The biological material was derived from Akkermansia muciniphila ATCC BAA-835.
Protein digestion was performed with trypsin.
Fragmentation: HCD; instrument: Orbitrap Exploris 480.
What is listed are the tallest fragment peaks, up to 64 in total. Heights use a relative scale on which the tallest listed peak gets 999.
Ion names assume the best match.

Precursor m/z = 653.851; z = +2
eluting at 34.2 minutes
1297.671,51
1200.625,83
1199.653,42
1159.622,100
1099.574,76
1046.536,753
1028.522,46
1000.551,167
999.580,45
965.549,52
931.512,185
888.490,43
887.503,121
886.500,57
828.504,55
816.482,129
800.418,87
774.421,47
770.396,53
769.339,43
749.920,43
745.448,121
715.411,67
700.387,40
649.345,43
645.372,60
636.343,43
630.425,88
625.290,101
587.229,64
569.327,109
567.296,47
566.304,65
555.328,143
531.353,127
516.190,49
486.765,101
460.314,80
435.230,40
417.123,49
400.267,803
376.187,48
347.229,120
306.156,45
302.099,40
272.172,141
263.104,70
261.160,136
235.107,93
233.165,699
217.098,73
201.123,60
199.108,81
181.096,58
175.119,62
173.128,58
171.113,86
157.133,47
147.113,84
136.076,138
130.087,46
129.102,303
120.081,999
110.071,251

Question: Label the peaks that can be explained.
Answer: 120.08 (imm F) | 1046.54 (y10) | 233.17 (a2) | 129.10 (y1-H2O) | 931.51 (y9) | 261.16 (b2) | 816.48 (y8) | 531.35 (y5) | 745.45 (y7) | 347.23 (y3) | 1159.62 (y11) | 630.43 (y6) | 171.11 (internal VA) | 147.11 (y1) | 460.31 (y4) | 201.12 (internal LS) | 173.13 (internal LS-CO) | 417.12 (internal DDAD) | 376.19 (b3) | 130.09 (y1-NH3) | 1028.52 (y10-H2O) | 302.10 (internal DDA)

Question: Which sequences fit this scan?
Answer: FLDDADVALSLK
ID confidence: very strong, 99%
Lower-ranked matches: none

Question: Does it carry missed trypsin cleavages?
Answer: There are none.

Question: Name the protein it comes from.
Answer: Pseudouridine synthase (Amuc_0242, B2UMD6), residues 230 to 241.

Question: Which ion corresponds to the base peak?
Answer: Ion imm F is the peak at m/z 120.081: the immonium ion of phenylalanine.